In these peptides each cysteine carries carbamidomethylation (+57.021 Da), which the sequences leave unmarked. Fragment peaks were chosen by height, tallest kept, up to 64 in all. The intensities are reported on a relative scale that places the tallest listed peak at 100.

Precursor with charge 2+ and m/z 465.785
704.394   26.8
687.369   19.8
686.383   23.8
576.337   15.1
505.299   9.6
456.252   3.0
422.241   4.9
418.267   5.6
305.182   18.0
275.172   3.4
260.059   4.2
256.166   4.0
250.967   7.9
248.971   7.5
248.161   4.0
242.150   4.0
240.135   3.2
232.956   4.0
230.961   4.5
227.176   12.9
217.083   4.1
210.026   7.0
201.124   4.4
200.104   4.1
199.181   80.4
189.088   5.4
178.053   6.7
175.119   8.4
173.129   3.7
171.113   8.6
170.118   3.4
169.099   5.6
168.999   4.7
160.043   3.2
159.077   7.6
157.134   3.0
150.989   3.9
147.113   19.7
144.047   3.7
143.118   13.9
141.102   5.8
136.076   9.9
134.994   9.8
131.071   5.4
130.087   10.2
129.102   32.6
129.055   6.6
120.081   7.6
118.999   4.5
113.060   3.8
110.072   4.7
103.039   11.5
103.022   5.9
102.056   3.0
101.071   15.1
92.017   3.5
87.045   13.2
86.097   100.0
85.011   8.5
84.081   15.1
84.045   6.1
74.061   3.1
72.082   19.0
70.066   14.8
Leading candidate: LIQASIGTK (confident, 99%)
Elemental formula: C41H75N11O13
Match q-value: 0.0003
From protein: T-complex protein 1 subunit gamma (CCT3, P39077)
Position in protein: 154-162
Organism: Saccharomyces cerevisiae
What each peak is:
imm(T) 74.061
imm(Q-NH3) 84.045
imm(K-NH3) 84.081
imm(L/I) 86.097
imm(Q) 101.071
y(1)-H2O 129.102
y(1)-NH3 130.087
internal IG-CO 143.118
y(1) 147.113
internal AS 159.077
internal IG 171.113
a(2) 199.181
internal QA 200.104
y(4)-NH3^2 201.124
b(2) 227.176
internal IQ 242.150
y(2) 248.161
y(3) 305.182
y(4) 418.267
y(5) 505.299
y(6) 576.337
y(7)-H2O 686.383
y(7)-NH3 687.369
y(7) 704.394

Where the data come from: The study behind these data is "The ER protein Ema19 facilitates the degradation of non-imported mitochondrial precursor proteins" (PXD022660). Species listed for the study: Chlamydomonas reinhardtii and Saccharomyces cerevisiae. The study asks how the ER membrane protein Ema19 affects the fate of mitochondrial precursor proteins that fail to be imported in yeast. Conditions of this sample: material: cell lysate; medium: full medium with 2% glucose; extract: GFP-Trap co-immunoprecipitation, on-bead tryptic digest. The proteins were cleaved with trypsin. Measurements were performed with Q Exactive HF as the instrument. Multiply charged fragments may be listed at their singly charged m/z, since the data were charge-deconvoluted.